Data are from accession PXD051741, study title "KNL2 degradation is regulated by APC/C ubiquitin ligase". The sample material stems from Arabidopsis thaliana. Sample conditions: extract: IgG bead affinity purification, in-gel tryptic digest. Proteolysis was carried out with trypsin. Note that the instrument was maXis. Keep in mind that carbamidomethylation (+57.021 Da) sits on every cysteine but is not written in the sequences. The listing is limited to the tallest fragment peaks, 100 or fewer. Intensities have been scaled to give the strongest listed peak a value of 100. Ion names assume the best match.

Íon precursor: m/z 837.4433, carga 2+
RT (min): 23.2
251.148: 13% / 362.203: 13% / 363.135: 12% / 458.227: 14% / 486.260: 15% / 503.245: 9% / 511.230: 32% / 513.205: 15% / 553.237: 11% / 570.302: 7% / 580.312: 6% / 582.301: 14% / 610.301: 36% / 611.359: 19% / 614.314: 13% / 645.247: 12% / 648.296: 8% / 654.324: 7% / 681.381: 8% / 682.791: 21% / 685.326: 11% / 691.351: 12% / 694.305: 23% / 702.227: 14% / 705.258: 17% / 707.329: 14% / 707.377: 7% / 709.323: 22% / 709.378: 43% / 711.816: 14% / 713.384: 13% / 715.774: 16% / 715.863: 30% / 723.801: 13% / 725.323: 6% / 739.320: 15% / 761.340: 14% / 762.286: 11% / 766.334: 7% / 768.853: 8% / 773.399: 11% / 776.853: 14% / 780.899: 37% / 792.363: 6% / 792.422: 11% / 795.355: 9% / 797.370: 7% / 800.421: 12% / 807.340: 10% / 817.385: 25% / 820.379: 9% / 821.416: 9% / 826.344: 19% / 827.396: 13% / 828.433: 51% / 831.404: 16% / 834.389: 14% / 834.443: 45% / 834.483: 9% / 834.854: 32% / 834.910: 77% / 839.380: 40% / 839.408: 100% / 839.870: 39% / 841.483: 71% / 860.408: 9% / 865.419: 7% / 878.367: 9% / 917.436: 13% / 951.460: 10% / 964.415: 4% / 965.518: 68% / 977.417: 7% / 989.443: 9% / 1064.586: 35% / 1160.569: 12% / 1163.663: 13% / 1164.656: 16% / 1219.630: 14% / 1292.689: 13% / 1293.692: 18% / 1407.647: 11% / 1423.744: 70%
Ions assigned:
611.359	y5+
965.518	y8+
1064.586	y9+
1163.663	y10+
1292.689	y11+
1423.744	y12+
780.899	y13++
251.148	b2+
511.230	b4+
610.301	b5+
709.378	b6+
1160.569	b10+
715.863	b12++
691.351	b6-H2O+
828.433	prec-H2O++
1164.656	y10+ iso1
1293.692	y11+ iso1
Proposed sequence: IHMEVVEPQPNRPK
ID confidence: confident
Mods: none
Backbone bonds with an ion: 9 of 13
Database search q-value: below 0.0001